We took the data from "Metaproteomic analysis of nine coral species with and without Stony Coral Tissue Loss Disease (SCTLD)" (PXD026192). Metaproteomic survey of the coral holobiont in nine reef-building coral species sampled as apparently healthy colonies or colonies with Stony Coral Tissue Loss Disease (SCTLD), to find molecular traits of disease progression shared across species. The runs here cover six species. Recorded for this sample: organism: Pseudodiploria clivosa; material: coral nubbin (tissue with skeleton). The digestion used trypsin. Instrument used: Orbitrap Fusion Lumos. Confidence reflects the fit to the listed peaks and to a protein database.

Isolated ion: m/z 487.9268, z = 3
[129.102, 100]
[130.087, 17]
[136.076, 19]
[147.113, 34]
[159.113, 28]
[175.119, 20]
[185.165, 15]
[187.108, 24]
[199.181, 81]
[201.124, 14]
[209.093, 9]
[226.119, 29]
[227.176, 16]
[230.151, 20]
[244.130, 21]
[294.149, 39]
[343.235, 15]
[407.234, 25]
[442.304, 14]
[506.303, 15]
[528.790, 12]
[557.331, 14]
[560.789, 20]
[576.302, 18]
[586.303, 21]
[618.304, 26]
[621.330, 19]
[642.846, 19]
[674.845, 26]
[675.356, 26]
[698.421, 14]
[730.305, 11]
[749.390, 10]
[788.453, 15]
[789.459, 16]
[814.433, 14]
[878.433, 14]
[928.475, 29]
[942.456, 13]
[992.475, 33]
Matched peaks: 129.102 (y1-H2O), 130.087 (y1-NH3), 147.113 (y1), 199.181 (a2), 227.176 (b2), 230.151 (y2-CH4SO), 244.130 (int DK), 294.149 (y2), 343.235 (y3-CH4SO), 407.234 (y3), 442.304 (y4-CH4SO), 506.303 (y4), 528.790 (y9-CH4SO²⁺), 557.331 (y5-CH4SO), 560.789 (y9²⁺), 576.302 (b10-NH3²⁺), 586.303 (y10-CH4SO²⁺), 618.304 (y10²⁺), 621.330 (y5), 642.846 (y11-CH4SO²⁺), 674.845 (y11²⁺), 749.390 (y6), 814.433 (y7-CH4SO), 878.433 (y7), 928.475 (y8-CH4SO), 992.475 (y8)
Shortlist:
- ILDKNEQDVLM[Oxidation]K | secure
PTMs: oxidation on M11
Calculated mass: 1460.7545 Da
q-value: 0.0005
Stretches of unproven order: none